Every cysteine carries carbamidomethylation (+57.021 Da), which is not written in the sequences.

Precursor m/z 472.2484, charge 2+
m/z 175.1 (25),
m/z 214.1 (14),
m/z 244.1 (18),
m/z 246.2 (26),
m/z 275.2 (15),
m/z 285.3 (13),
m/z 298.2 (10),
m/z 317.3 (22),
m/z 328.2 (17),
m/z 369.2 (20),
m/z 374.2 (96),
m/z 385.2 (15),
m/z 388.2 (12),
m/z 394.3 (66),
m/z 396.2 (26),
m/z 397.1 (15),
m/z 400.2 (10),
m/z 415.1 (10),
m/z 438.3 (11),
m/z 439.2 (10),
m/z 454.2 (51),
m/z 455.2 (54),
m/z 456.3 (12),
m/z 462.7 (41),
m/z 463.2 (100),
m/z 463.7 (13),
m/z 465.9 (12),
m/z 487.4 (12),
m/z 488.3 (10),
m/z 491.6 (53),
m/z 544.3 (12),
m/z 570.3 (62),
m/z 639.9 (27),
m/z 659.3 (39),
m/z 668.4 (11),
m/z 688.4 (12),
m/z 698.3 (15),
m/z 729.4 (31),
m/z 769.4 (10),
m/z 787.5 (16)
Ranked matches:
- GVQDAVGAAR [confident]
Chemical formula: C38H66N14O14
Monoisotopic mass: 942.4883 Da
Explained intensity: 54%
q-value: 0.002
Protein: Uncharacterized protein (AB1Y20_011469, A0AB34IIP8)
Location: 626-635
Species: Prymnesium parvum
Precursor neutral mass: 942.482 Da
Order taken from the database: G1-V2, A5-V6
Peak labels: {"y1": 175.1, "y2": 246.2, "b3": 285.3, "y3": 317.3, "y4": 374.2, "y8^2+": 394.3, "b4": 400.2, "b5-NH3": 454.2, "parent-H2O^2+": 463.2, "y6": 544.3, "b6": 570.3, "y7": 659.3, "b8": 698.3, "b9": 769.4, "y8": 787.5}

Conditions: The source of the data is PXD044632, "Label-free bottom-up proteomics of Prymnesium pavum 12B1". Biological source: Prymnesium parvum. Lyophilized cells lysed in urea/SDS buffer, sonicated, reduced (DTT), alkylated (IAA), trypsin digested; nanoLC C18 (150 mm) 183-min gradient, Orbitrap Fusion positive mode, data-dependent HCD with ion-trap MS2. The sample: strain: 12B1; material: lyophilized cell pellet; extract: tryptic peptides (urea/SDS lysate). Digestion: trypsin. Tandem mass spectra were obtained on Orbitrap Fusion by means of CID fragmentation. Fragment m/z values are accurate only to about 0.5.